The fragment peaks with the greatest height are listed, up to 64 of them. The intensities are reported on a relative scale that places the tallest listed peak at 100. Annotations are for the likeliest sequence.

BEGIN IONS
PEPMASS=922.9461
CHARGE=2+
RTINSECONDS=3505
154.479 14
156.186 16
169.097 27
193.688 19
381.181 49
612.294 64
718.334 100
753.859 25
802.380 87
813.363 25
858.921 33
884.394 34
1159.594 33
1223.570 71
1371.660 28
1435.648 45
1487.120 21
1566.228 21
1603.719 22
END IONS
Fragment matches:
169.10,int. PA
381.18,int. PAPD
612.29,y10++
718.33,y12++
753.86,y13++
802.38,y14++
813.36,y6+
858.92,y15++
884.39,y7+
1223.57,y10+
1371.66,y12-CH4SO+
1435.65,y12+
1603.72,y14+
First choice: GALPAPDPELAAEM[Oxidation]YQR
Match confidence: highly likely
Precursor error: +0.1 ppm
Cleavages seen: 7 of 16
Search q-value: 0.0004
Order not fixed by the main ion series: G1-A2, P6-D7, P8-L10, A12-R17

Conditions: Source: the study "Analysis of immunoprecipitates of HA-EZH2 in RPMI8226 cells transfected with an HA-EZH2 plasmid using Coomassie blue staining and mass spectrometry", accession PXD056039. Organism: Homo sapiens. Experimental condition: strain: RPMI8226; material: myeloma cell line immunoprecipitate; genotype: transfected with HA-EZH2 plasmid; treatment: anti-HA immunoprecipitation (bait HA-EZH2); extract: anti-HA immunoprecipitate, SDS-PAGE gel band, trypsin digest. Digestion enzyme: trypsin. Peptides were fragmented with HCD and the spectra were recorded on LTQ Orbitrap.